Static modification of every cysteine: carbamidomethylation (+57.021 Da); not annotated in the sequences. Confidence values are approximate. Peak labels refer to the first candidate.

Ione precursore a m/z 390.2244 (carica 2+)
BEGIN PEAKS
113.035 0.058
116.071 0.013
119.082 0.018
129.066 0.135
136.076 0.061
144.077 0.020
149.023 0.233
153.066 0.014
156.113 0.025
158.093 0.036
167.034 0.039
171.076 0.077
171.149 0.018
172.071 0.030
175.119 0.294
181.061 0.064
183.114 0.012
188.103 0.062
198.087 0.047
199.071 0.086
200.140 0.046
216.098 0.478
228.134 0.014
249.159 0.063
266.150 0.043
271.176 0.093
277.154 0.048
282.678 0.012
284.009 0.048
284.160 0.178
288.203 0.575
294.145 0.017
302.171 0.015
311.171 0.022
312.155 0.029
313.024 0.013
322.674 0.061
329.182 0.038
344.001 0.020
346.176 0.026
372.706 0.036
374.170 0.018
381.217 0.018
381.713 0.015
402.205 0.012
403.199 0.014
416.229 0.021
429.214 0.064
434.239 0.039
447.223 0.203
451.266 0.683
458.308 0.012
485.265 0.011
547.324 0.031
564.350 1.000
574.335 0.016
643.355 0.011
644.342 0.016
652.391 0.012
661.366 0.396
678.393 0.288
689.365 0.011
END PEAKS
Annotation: [(175.119, "y(1)"), (288.203, "y(2)"), (451.266, "y(3)"), (564.350, "y(4)"), (282.678, "y(4)++"), (678.393, "y(5)"), (216.098, "b(2)"), (329.182, "b(3)"), (158.093, "y(1)-NH3"), (271.176, "y(2)-NH3"), (434.239, "y(3)-NH3"), (547.324, "y(4)-NH3"), (661.366, "y(5)-NH3"), (198.087, "b(2)-H2O"), (199.071, "b(2)-NH3"), (311.171, "b(3)-H2O"), (312.155, "b(3)-NH3"), (188.103, "a(2)"), (381.217, "precursor-H2O++"), (381.713, "precursor-NH3++"), (200.140, "int. NL-CO"), (228.134, "int. NL"), (249.159, "int. LY-CO"), (277.154, "int. LY"), (136.076, "Imm-Y")]
Likeliest peptide: TNLYIR
Certainty: probable, 90%
Other contenders: TNIYLR (outside chance, 5%)
The sequence fits with Ile and with Leu.
Mods: none
Molecular formula: C35H58N10O10
Calculated monoisotopic mass: 778.4337 Da
Precursor error: +0.7 ppm
Share of listed intensity explained: 73%
Bonds covered: 5 of 5
Precursor neutral mass: 778.434 Da
Order not fixed by the main ion series: none

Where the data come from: In terms of species, the sample is from Homo sapiens. The digesting enzyme was trypsin. Fragmentation method: HCD.